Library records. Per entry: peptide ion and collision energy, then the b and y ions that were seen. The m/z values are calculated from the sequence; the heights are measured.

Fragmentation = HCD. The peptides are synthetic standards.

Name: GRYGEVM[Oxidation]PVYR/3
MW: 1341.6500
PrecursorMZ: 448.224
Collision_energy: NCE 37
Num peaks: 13
175.119 22 y(1)
214.130 4 b(2)
267.655 4 y(4)(2+)
282.132 2 b(5)(2+)
338.182 14 y(2)
434.215 7 b(4)
437.251 12 y(3)
534.303 100 y(4)
563.257 79 b(5)
565.271 3 y(9)(2+)
662.326 33 b(6)
681.339 2 y(5)
809.361 2 b(7)

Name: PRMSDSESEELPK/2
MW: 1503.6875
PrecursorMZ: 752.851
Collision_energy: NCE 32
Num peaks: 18
147.113 12 y(1)
244.166 100 y(2)
254.161 3 b(2)
357.250 9 y(3)
486.292 2 y(4)
510.209 6 b(9)(2+)
574.730 12 b(10)(2+)
587.261 15 b(5)
631.272 2 b(11)(2+)
702.367 2 y(6)
803.335 7 b(7)
890.367 3 b(8)
918.441 8 y(8)
1019.410 17 b(9)
1120.500 9 y(10)
1148.452 54 b(10)
1251.541 2 y(11)
1261.536 57 b(11)

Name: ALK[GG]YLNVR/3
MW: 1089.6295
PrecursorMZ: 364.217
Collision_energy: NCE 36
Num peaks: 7
175.119 68 y(1)
185.128 13 b(2)
274.187 34 y(2)
388.230 100 y(3)
427.266 21 b(3)
501.314 80 y(4)
664.378 87 y(5)

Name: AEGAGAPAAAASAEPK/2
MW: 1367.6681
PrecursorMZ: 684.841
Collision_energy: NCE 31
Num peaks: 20
147.113 2 y(1)
201.087 7 b(2)
244.166 10 y(2)
258.108 21 b(3)
329.146 11 b(4)
373.208 2 y(3)
386.167 12 b(5)
444.245 2 y(4)
456.743 21 y(10)(2+)
457.204 16 b(6)
492.261 2 y(11)(2+)
531.277 6 y(5)
602.314 5 y(6)
673.352 6 y(7)
744.389 7 y(8)
815.426 5 y(9)
912.479 100 y(10)
983.516 9 y(11)
1040.537 21 y(12)
1111.574 8 y(13)

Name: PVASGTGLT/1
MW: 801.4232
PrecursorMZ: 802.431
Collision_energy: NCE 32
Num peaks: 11
197.128 76 b(2)
268.166 100 b(3)
290.171 7 y(3)
355.198 61 b(4)
391.219 10 y(4)
412.219 38 b(5)
513.267 29 b(6)
535.272 23 y(6)
570.288 49 b(7)
606.309 23 y(7)
683.372 49 b(8)

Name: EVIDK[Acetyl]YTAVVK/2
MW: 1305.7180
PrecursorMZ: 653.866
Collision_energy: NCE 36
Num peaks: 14
147.113 57 y(1)
229.118 96 b(2)
246.181 48 y(2)
342.202 2 b(3)
345.250 23 y(3)
416.287 36 y(4)
425.755 8 y(7)(2+)
483.269 2 y(8)(2+)
517.334 52 y(5)
539.811 1 y(9)(2+)
680.398 84 y(6)
850.503 42 y(7)
965.530 100 y(8)
1078.614 43 y(9)

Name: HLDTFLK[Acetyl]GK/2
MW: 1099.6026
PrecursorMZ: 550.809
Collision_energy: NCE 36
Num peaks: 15
147.113 55 y(1)
204.134 72 y(2)
251.150 98 b(2)
366.177 23 b(3)
374.240 100 y(3)
467.225 14 b(4)
487.324 31 y(4)
614.293 44 b(5)
634.392 17 y(5)
727.377 42 b(6)
735.440 26 y(6)
850.467 64 y(7)
897.483 14 b(7)
954.504 6 b(8)
963.551 55 y(8)

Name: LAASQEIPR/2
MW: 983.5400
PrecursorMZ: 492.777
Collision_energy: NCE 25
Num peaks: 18
175.119 3 y(1)
185.128 59 b(2)
256.166 17 b(3)
272.172 33 y(2)
321.682 8 y(5)(2+)
343.198 5 b(4)
365.198 10 y(6)(2+)
385.256 12 y(3)
400.717 19 y(7)(2+)
436.235 8 y(8)(2+)
471.256 3 b(5)
514.298 23 y(4)
600.299 6 b(6)
642.357 24 y(5)
713.383 6 b(7)
729.389 48 y(6)
800.426 100 y(7)
871.463 29 y(8)

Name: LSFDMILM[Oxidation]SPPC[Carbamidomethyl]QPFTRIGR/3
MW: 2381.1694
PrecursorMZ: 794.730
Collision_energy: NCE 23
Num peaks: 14
201.123 18 b(2)
463.219 9 b(4)
594.259 18 b(5)
664.848 64 y(11)(2+)
707.343 18 b(6)
708.364 73 y(12)(2+)
781.882 45 y(13)(2+)
820.427 9 b(7)
838.424 100 y(14)(2+)
894.966 45 y(15)(2+)
960.486 18 y(16)(2+)
1018.000 18 y(17)(2+)
1091.534 27 y(18)(2+)
1135.050 18 y(19)(2+)

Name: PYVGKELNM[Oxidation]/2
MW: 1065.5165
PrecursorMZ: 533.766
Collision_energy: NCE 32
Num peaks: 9
166.053 100 y(1)
261.123 53 b(2)
280.096 12 y(2)
360.192 10 b(3)
393.180 4 y(3)
674.351 5 b(6)
707.339 32 y(6)
806.408 50 y(7)
969.471 28 y(8)